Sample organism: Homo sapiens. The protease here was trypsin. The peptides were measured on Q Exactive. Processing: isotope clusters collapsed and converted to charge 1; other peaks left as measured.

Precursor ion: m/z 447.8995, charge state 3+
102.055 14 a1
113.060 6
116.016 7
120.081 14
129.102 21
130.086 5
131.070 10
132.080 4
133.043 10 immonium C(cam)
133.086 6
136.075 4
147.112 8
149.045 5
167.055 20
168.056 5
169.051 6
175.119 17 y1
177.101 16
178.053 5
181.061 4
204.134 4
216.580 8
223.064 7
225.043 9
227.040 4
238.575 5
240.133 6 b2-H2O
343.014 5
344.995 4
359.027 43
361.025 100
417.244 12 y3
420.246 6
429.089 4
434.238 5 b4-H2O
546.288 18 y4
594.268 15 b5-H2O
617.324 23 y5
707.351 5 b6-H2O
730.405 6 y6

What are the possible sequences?
EKPPC[Carbamidomethyl]LAELER
Probability: 0.99

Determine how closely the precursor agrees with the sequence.
The theoretical value, m/z 447.8992, yields a relative error of +0.6 ppm.

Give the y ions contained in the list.
y1, y3, y4, y5 and y6.